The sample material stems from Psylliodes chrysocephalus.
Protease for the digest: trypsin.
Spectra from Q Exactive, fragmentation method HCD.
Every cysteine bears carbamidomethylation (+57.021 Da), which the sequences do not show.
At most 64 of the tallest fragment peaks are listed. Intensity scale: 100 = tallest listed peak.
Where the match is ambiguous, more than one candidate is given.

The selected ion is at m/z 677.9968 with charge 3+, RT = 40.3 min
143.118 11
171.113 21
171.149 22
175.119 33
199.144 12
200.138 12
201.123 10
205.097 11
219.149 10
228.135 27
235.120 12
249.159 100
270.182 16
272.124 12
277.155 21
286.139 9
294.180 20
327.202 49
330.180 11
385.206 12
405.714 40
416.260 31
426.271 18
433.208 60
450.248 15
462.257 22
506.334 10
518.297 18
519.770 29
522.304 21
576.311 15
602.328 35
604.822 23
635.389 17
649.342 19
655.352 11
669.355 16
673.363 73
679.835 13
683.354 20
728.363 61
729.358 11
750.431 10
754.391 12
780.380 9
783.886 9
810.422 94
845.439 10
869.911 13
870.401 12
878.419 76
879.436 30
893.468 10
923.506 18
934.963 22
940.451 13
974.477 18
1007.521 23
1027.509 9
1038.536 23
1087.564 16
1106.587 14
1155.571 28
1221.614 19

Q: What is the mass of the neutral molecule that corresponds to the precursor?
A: Neutral mass = 3 × (m/z − 1.00728) = 2030.969 Da.

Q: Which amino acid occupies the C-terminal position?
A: Arginine (R)

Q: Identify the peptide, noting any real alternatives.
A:
  YLGNEPHDVQEDIYLAR (near certain, 99%)

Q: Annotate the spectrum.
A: y1 175.119, y4 522.304, y5 635.389, y8 1007.521, y9 1106.587, y10 1221.614, y11^2+ 679.835, y12^2+ 728.363, y15^2+ 878.419, y16^2+ 934.963, b2 277.155, y13-H2O^2+ 783.886, y15-NH3^2+ 869.911, a2 249.159
Likely interfering peptide: FGIDIHAADIQR, charge 2, m/z 678.36; its peaks: b2 205.097, y3 416.260, b4 433.208, y5 602.328, y6 673.363, b6 683.354, b7 754.391, y7 810.422, y8 923.506, b9 940.451, y9 1038.536